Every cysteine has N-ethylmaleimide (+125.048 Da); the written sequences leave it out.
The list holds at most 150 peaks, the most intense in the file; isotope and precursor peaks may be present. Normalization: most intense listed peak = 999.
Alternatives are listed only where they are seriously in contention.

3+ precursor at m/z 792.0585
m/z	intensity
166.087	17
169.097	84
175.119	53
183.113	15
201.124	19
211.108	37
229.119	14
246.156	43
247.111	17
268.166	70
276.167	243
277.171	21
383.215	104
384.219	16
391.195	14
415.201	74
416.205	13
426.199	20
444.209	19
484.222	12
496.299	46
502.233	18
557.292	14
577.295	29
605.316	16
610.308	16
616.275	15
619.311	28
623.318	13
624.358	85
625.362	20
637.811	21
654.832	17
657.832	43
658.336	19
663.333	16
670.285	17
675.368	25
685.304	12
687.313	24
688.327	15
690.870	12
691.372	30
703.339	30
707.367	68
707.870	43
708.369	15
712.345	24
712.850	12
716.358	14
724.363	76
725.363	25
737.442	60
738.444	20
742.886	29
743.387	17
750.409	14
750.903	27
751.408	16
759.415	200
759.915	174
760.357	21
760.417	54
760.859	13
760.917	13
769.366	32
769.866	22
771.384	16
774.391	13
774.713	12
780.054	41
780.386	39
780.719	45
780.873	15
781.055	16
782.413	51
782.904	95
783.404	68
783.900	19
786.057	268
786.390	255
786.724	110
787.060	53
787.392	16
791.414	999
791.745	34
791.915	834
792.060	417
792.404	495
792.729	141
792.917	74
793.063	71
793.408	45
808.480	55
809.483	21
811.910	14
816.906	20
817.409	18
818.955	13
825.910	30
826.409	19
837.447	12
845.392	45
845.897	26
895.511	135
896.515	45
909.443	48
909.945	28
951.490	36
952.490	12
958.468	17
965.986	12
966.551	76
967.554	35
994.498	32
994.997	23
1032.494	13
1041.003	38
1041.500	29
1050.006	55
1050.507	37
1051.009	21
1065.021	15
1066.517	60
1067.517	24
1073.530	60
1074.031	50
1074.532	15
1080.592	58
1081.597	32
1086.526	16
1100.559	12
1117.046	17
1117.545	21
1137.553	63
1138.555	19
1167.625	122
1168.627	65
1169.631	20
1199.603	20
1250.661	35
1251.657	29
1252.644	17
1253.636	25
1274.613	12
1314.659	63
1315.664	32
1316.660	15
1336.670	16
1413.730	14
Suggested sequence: [+42.0106]-VSGTGLKEGQTHADNIFSVDTR (0.80)
Peak identities:
175.119 y1
276.167 y2
391.195 y3
577.295 y5
724.363 y6
837.447 y7
951.490 y8
1066.517 y9
1137.553 y10
1274.613 y11
637.811 y11++
780.873 y14++
845.392 y15++
909.443 y16++
965.986 y17++
994.498 y18++
1073.530 y20++
1117.046 y21++
229.119 b2
444.209 b5
557.292 b6
1100.559 b11
619.311 b12++
654.832 b13++
712.345 b14++
769.366 b15++
825.910 b16++
1050.006 b20++
1065.021 y20-NH3++
211.108 b2-H2O
426.199 b5-H2O
610.308 b12-H2O++
703.339 b14-H2O++
760.357 b15-H2O++
816.906 b16-H2O++
1041.003 b20-H2O++
201.124 a2
786.057 p-H2O+++
792.060 p+++
277.171 y2 iso1
712.850 b14++ iso1
725.363 y6 iso1
760.859 b15-H2O++ iso1
769.866 b15++ iso1
786.390 p-H2O+++ iso1
786.724 p-H2O+++ iso2
787.060 p-H2O+++ iso3
817.409 b16-H2O++ iso1
826.409 b16++ iso1
845.897 y15++ iso1
909.945 y16++ iso1
952.490 y8 iso1
994.997 y18++ iso1
1041.500 b20-H2O++ iso1
1050.507 b20++ iso1
1051.009 b20++ iso2
1067.517 y9 iso1
1074.031 y20++ iso1
1074.532 y20++ iso2
1117.545 y21++ iso1
1138.555 y10 iso1

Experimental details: Sample species: Drosophila melanogaster. Sample conditions: strain: S2R+; material: cells; genotype: control knockdown (lacZ dsRNA). Enzyme: trypsin. Tandem mass spectra were obtained on Q Exactive Plus by means of HCD fragmentation.